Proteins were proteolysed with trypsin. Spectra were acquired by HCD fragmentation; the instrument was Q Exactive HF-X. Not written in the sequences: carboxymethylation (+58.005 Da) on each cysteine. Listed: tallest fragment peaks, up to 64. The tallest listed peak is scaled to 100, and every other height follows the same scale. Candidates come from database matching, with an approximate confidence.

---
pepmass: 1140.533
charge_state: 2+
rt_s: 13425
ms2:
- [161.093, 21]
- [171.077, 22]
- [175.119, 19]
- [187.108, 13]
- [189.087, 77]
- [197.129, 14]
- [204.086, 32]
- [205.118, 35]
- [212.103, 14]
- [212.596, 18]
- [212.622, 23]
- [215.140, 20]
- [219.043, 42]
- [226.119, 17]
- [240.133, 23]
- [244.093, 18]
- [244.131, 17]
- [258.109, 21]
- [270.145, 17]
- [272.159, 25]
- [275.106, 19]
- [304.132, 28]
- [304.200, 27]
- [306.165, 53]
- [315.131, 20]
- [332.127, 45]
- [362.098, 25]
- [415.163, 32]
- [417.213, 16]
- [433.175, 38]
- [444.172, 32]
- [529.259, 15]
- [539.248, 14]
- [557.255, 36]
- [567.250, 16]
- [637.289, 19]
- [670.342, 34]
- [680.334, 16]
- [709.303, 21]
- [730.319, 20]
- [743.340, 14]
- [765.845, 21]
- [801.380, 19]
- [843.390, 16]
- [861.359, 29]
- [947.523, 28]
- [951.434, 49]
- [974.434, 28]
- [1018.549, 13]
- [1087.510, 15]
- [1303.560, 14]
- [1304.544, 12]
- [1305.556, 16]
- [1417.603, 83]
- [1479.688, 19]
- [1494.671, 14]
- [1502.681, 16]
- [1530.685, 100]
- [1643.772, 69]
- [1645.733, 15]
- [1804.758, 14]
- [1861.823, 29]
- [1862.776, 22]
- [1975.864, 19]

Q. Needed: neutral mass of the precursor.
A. 2279.051 Da [(m/z − 1.00728) × 2].

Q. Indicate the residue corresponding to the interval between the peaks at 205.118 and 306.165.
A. That is a gap of 101.047, so it matches threonine (T) (residue mass 101.048).

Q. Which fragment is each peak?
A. 187.11 is y2-H2O; 205.12 is y2; 272.16 is int GIT; 306.17 is y3; 315.13 is b3; 332.13 is int ICG; 433.18 is int CGIT; 444.17 is b4; 529.26 is a5; 539.25 is b5-H2O; 557.26 is b5; 637.29 is y6; 670.34 is b6; 709.30 is b12++; 765.85 is b13++; 801.38 is b7; 1303.56 is b11; 1417.60 is b12; 1479.69 is y13; 1530.69 is b13; 1643.77 is b14; 1861.82 is b16

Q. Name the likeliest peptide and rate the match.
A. ADQELLMYSHDNIICGITSV
Estimated confidence: 99%

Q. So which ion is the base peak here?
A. What appears at m/z 1530.685 is b13, namely the first 13 residues (ADQELLMYSHDNI), charge 1+.

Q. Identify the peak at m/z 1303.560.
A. m/z 1303.560 = b11; the first 11 residues (ADQELLMYSHD), charge 1+.